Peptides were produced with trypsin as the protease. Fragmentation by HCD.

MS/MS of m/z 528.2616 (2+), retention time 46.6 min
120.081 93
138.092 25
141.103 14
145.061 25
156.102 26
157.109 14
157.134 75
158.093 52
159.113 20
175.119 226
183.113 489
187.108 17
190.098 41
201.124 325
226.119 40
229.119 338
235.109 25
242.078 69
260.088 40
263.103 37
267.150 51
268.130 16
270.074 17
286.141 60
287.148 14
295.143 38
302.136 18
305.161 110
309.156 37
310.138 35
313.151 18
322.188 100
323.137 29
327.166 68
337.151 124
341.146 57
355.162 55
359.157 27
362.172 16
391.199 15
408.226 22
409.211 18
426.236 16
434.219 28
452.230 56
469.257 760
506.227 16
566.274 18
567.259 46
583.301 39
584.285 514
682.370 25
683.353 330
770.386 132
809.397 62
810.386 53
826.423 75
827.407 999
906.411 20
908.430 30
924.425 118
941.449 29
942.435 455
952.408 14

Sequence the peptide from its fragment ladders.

The precursor is at m/z 528.2616, its charge is 2+, and its neutral mass is 1054.509 Da.

Here is the y series, read from the C-terminus and starting from water plus a proton (19.018):
y1 175.119: +156.101 = R
y2 322.188: +147.069 = F
y3 469.257: +147.069 = F
y4 584.285: +115.028 = tentatively D
y5 683.353: +99.068 = V
y6 770.386: +87.033 = S
y7 827.407: +57.021 = G
y8 942.435: +115.028 = D
MH+ minus the last y ion: 113.08 = L/I

b series, read from the N-terminus, beginning at a proton (1.007):
b2 229.119: +228.112 = possibly D + L/I, or E + V, or M + P
b3 286.141: +57.022 = G

That gives LDGSV[gap 115.028]FFR; these steps do not settle the rest. Any L could be I.

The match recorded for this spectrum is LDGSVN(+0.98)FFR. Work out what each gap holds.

115.028 = N(+0.98) (calculated 115.027)
Its calculated mass is 1054.508 Da, and the precursor gives 1054.509.

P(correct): 99%
Fragment assignments:
- imm F, 120.08
- int(GS), 145.06
- y1-H2O, 157.11
- y1-NH3, 158.09
- int(SV-CO), 159.11
- y1, 175.12
- int(SV), 187.11
- a2, 201.12
- b2, 229.12
- int(N(+0.98)F-CO), 235.11
- int(DGS-H2O), 242.08
- int(DGS), 260.09
- int(N(+0.98)F), 263.10
- int(FF-CO), 267.15
- b3-H2O, 268.13
- b3, 286.14
- int(FF), 295.14
- int(SVN(+0.98)), 302.14
- y2-NH3, 305.16
- y2, 322.19
- b4-H2O, 355.16
- int(DGSV), 359.16
- int(VN(+0.98)F), 362.17
- y3-NH3, 452.23
- y3, 469.26
- y4-H2O, 566.27
- y4-NH3, 567.26
- y4, 584.29
- y5, 683.35
- y6, 770.39
- y7-H2O, 809.40
- y7-NH3, 810.39
- y7, 827.41
- y8-H2O, 924.43
- y8, 942.44